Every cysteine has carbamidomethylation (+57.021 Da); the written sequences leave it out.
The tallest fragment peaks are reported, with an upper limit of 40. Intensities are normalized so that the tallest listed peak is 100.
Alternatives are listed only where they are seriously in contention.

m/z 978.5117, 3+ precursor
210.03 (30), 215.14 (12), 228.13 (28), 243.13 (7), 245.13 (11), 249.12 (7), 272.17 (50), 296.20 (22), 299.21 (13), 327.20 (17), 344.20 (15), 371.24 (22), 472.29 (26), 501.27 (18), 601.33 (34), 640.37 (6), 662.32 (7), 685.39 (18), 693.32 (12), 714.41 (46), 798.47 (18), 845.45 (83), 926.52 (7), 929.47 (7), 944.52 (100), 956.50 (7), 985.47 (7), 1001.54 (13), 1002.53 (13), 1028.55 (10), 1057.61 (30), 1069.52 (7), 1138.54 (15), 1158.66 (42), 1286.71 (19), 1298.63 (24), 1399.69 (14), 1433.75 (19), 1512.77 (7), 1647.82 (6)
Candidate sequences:
#1 AGVVSTGLIQNGDWTFQTLVMLETVPR isolated at M+1, probability 70%
#2 AGVVSTGLIQN(deam)GDWTFQTLVMLETVPR, probability 20%
The 1 Da shift has two readings: isotope or deamidation.
Measured neutral mass: 2932.513 Da (M+1 peak)
Annotation (top candidate): 272.17 y2 +PR; 371.24 y3 +V; 472.29 y4 +T; 601.33 y5 +E; 714.41 y6 +L; 845.45 y7 +M; 944.52 y8 +V; 1057.61 y9 +L; 1158.66 y10 +T; 1286.71 y11 +Q; 228.13 b3 +AGV; 327.20 b4 +V; 685.39 b8; 798.47 b9 +I; 926.52 b10 +Q; 299.21 a4; 215.14 int(TL); 243.13 int(LE); 249.12 int(TF)

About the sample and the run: The sample was prepared from Homo sapiens. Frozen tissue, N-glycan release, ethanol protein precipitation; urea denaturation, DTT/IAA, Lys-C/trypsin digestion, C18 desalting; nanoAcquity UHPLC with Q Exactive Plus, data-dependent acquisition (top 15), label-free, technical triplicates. Sample details: material: lung tissue; clinical group: adjacent non-malignant lung tissue; method: nanoLC-MS/MS, Q Exactive Plus, data-dependent, label-free. Digestion protease: trypsin. MS2 fragmentation method: HCD.